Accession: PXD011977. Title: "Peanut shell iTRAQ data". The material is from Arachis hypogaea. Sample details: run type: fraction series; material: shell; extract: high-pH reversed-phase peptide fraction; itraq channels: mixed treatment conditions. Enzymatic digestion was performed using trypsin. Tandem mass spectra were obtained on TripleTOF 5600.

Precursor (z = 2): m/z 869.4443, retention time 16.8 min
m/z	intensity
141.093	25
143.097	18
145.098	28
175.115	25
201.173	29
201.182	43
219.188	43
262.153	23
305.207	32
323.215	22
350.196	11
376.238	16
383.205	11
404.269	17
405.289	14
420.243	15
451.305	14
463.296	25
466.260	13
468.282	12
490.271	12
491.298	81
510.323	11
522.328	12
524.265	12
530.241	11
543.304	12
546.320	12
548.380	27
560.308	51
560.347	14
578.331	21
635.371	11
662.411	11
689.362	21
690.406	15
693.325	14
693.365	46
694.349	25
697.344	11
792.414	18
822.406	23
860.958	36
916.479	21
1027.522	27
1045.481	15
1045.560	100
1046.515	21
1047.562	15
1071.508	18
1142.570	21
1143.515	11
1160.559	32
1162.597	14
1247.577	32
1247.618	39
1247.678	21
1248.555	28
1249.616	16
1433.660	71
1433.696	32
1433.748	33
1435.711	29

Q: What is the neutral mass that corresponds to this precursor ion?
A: 1736.874 Da, from (m/z − 1.00728) × 2.

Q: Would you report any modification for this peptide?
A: Yes, the following: an iTRAQ 8-plex tag on the N-terminus and deamidation on N3.

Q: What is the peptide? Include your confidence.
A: (itraq8)-WSN(deam)EVQEAVQSR
Match probability: 98%

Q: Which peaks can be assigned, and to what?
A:
m/z 262.153: y_2
m/z 560.308: y_5
m/z 689.362: y_6
m/z 916.479: y_8
m/z 1160.559: y_10
m/z 1247.577: y_11
m/z 491.298: b_1
m/z 578.331: b_2
m/z 693.365: b_3
m/z 822.406: b_4
m/z 1249.616: b_8
m/z 543.304: y_5-NH3
m/z 1027.522: y_9-H2O
m/z 1142.570: y_10-H2O
m/z 1143.515: y_10-NH3
m/z 463.296: a_1